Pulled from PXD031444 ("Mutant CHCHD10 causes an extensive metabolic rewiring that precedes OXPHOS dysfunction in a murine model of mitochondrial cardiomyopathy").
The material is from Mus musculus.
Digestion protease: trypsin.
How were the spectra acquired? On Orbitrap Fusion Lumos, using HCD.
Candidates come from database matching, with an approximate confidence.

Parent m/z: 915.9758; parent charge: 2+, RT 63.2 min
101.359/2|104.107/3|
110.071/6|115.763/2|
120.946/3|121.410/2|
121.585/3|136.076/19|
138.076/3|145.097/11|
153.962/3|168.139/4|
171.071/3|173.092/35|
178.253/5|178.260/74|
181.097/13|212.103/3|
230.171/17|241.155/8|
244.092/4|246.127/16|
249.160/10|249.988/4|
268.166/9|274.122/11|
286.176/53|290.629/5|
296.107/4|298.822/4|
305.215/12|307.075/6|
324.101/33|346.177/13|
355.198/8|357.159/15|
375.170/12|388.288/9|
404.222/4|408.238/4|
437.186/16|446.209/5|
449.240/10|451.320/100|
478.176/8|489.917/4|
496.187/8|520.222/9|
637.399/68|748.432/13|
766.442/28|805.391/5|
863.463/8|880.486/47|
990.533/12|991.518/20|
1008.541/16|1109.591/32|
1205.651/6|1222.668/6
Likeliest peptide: TAIYC[Carbamidomethyl]LTQNEWK[TMTpro]
P(correct): 99%
PTMs: carbamidomethylation on C5 and a TMTpro tag on K12 | Calculated mass: 1829.9307 Da | Mass error: +3.5 ppm | Explained intensity: 71% | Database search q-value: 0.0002 | From protein: DCN1-like protein 2 (Dcun1d2, Q8BZJ7) | Position in protein: 25-36 | Species: Mus musculus | Neutral mass: 1829.937 Da | Order not shown by the fragments: T1-A2
Fragment matches:
imm(Y): 136.076
a2: 145.097
b2: 173.092
NE internal: 244.092
C[Carbamidomethyl]L-CO internal: 246.127
b3-H2O: 268.166
C[Carbamidomethyl]L internal: 274.122
b3: 286.176
YC[Carbamidomethyl]-CO internal: 296.107
cleaved tag: 305.215
YC[Carbamidomethyl] internal: 324.101
C[Carbamidomethyl]LT-H2O internal: 357.159
C[Carbamidomethyl]LT internal: 375.170
IYC[Carbamidomethyl] internal: 437.186
b4: 449.240
y1: 451.320
y2: 637.399
y3-H2O: 748.432
y3: 766.442
b7-H2O: 805.391
y4-NH3: 863.463
y4: 880.486
y5-H2O: 990.533
y5-NH3: 991.518
y5: 1008.541
y6: 1109.591
y7-NH3: 1205.651
y7: 1222.668